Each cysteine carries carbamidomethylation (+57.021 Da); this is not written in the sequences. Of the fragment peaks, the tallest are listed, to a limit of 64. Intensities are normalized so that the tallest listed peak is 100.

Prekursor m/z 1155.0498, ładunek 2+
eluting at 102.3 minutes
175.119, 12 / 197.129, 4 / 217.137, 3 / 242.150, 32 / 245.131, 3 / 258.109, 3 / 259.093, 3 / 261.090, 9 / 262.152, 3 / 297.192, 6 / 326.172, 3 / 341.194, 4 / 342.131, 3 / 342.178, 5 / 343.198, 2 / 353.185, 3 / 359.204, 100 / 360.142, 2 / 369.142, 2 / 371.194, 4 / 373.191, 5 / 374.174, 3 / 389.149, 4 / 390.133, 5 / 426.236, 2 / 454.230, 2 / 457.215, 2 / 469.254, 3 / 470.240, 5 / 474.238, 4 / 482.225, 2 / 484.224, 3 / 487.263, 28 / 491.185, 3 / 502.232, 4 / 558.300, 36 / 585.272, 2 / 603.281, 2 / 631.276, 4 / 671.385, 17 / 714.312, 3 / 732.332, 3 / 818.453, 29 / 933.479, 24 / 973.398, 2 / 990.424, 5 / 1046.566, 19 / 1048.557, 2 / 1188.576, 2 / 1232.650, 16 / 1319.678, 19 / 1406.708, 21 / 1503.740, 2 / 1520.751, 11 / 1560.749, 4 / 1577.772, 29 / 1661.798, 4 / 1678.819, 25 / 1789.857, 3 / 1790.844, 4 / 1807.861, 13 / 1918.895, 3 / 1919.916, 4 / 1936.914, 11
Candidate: GALMEETGNSSWLDFLAQPSR (0.99)
Modified residues: none
Chemical formula: C100H153N27O34S
Precursor mass error: +2.4 ppm
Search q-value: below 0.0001
Protein match: Sigma-54 dependent transcriptional regulator, Fis family (MXAN_4899, Q1D2R7)
Protein positions: 356-376
Residues the ladder does not order: G1-L3
Labelled peaks:
175.119, 12 = y1 / 197.129, 4 = unassigned / 217.137, 3 = internal-LM-CO / 242.150, 32 = b3 / 245.131, 3 = internal-LM / 258.109, 3 = unassigned / 259.093, 3 = internal-EE / 261.090, 9 = internal-ME / 262.152, 3 = y2 / 297.192, 6 = unassigned / 326.172, 3 = unassigned / 341.194, 4 = y3-H2O / 342.131, 3 = internal-EET-H2O / 342.178, 5 = y3-NH3 / 343.198, 2 = unassigned / 353.185, 3 = unassigned / 359.204, 100 = y3 / 360.142, 2 = internal-EET / 369.142, 2 = unassigned / 371.194, 4 = unassigned / 373.191, 5 = b4 / 374.174, 3 = internal-LME / 389.149, 4 = unassigned / 390.133, 5 = internal-MEE / 426.236, 2 = unassigned / 454.230, 2 = unassigned / 457.215, 2 = unassigned / 469.254, 3 = y4-H2O / 470.240, 5 = y4-NH3 / 474.238, 4 = a5 / 482.225, 2 = unassigned / 484.224, 3 = b5-H2O / 487.263, 28 = y4 / 491.185, 3 = internal-MEET / 502.232, 4 = b5 / 558.300, 36 = y5 / 585.272, 2 = unassigned / 603.281, 2 = a6 / 631.276, 4 = b6 / 671.385, 17 = y6 / 714.312, 3 = b7-H2O / 732.332, 3 = unassigned / 818.453, 29 = y7 / 933.479, 24 = y8 / 973.398, 2 = b10-NH3 / 990.424, 5 = b10 / 1046.566, 19 = y9 / 1048.557, 2 = unassigned / 1188.576, 2 = unassigned / 1232.650, 16 = y10 / 1319.678, 19 = y11 / 1406.708, 21 = y12 / 1503.740, 2 = unassigned / 1520.751, 11 = y13 / 1560.749, 4 = y14-NH3 / 1577.772, 29 = y14 / 1661.798, 4 = y15-NH3 / 1678.819, 25 = y15 / 1789.857, 3 = y16-H2O / 1790.844, 4 = y16-NH3 / 1807.861, 13 = y16 / 1918.895, 3 = y17-H2O / 1919.916, 4 = unassigned / 1936.914, 11 = y17

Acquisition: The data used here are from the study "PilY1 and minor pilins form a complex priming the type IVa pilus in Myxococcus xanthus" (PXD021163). The biological material was derived from Myxococcus xanthus DK 1622. The study asks how PilY1 and four minor pilins contribute to type IVa pilus extension in Myxococcus xanthus. Label-free proteomics was used on whole-cell extracts of cells grown on CTT agar and on pull-downs of tagged PilY1.3 or PilW3 against tagged GFP controls, to find interaction partners within the pilus machine. Sample conditions: strain: DK1622 derivative. The peptides come from proteins digested with trypsin. Mass spectrometer used: Q Exactive.